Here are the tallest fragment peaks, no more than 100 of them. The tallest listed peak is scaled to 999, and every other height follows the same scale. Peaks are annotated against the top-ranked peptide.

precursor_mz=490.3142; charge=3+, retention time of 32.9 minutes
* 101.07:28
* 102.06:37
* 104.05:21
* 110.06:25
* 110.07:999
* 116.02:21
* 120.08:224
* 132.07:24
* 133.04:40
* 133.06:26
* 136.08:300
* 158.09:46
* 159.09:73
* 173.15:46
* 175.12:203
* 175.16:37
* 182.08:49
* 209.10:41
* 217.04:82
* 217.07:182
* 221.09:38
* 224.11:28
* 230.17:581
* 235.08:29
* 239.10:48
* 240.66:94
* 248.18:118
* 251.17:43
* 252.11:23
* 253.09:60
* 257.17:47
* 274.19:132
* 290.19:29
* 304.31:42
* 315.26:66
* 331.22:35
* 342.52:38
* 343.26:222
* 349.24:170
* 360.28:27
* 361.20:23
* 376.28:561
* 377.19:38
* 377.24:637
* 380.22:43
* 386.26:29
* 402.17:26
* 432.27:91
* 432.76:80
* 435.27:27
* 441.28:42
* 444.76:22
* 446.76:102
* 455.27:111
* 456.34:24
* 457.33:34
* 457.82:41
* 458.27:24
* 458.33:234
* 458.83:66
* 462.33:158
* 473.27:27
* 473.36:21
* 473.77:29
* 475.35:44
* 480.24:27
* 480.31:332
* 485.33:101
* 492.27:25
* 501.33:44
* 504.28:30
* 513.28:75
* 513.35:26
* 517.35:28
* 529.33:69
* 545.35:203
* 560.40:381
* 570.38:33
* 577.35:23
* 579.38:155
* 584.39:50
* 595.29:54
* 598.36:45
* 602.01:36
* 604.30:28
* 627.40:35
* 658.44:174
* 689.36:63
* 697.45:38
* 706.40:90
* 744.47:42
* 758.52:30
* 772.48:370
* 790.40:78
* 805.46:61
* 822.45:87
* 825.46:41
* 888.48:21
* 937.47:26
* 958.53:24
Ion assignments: imm(H) (110.07), intact tag (230.17), b1 (331.22), y1 (376.28), b2 (432.27), b6-17(2+) (446.76), b6(2+) (455.27), a3 (517.35), b3 (545.35), y3 (560.40), b4 (658.44), y4 (697.45), b5 (772.48)
Likeliest peptide: [+229.1629]-TTLLNHALK[+229.1629]
How sure: very high
Runners-up: none
Matched intensity: 37%; Protein: Origin recognition complex subunit 4 (Orc4, Q6P9Z8); Species: Rattus norvegicus; Observed mass: 1467.921 Da; Residues the ladder does not order: A7-L8

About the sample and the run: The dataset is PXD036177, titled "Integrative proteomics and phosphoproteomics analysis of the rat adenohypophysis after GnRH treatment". The material is from Rattus norvegicus. Recorded for this sample: material: adenohypophysis; multiplexed conditions: negative control and GnRH (gonadorelin) treated. Protease: trypsin. How were the spectra acquired? On Q Exactive HF, using HCD.